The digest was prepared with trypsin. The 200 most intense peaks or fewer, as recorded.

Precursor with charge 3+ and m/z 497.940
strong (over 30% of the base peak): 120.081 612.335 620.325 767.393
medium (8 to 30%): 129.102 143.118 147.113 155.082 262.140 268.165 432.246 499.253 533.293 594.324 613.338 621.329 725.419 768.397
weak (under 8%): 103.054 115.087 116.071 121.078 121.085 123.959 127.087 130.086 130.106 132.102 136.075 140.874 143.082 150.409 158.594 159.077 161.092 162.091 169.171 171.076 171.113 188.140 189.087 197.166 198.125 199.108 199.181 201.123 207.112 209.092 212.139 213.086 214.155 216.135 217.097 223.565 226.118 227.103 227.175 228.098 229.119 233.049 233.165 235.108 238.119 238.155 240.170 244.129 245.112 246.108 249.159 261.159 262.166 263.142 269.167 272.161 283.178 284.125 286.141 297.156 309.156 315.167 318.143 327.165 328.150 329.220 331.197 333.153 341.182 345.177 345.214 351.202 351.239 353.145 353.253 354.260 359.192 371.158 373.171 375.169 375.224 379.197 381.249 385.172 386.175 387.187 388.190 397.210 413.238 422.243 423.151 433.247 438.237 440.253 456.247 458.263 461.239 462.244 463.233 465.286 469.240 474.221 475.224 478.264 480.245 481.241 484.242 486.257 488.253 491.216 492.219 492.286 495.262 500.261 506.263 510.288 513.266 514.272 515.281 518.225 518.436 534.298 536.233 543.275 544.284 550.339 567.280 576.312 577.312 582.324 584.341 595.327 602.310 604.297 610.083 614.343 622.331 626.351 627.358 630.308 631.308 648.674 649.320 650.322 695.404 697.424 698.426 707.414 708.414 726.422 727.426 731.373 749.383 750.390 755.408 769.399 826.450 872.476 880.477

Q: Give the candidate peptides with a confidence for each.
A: KSEPGLLFSTGLDK (prob. 0.99)

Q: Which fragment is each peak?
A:
120.081,immonium F
121.085,immonium F+i
127.087,int PG-CO
129.102,y1-H2O
130.086,y1-NH3
130.106,y1-H2O+i
143.118,int GL-CO
147.113,y1
155.082,int PG
159.077,int TG
161.092,int ST-CO
171.076,int ST-H2O
171.113,int GL
188.140,a2
189.087,int ST
198.125,b2-H2O
199.108,b2-NH3
199.181,int LL-CO
201.123,int LD-CO
207.112,int FS-CO
209.092,int EP-H2O
216.135,b2
217.097,int FS-H2O
227.103,int EP
227.175,int LL
228.098,int STG-H2O
229.119,int LD
233.165,int LF-CO
235.108,int FS
244.129,y2-H2O
245.112,y2-NH3
246.108,int STG
261.159,int LF
262.140,y2
263.142,y2+i
268.165,int PGL
269.167,int PGL+i
272.161,int TGL
284.125,int EPG
286.141,int GLD
327.165,b3-H2O
328.150,b3-NH3
345.177,b3
359.192,int STGL
371.158,int SEPG
375.224,y3
381.249,int PGLL
387.187,int TGLD
388.190,int TGLD+i
397.210,int EPGL
432.246,y4
433.247,y4+i
481.241,b5-H2O
515.281,y5-H2O
533.293,y5
534.298,y5+i
584.341,a6
594.324,b6-H2O
595.327,b6-H2O+i
602.310,y6-H2O
612.335,b6
613.338,b6+i
614.343,b6+2i
620.325,y6
621.329,y6+i
622.331,y6+2i
697.424,a7
698.426,a7+i
707.414,b7-H2O
708.414,b7-H2O+i
725.419,b7
726.422,b7+i
727.426,b7+2i
749.383,y7-H2O
750.390,y7-H2O+i
767.393,y7
768.397,y7+i
769.399,y7+2i
880.477,y8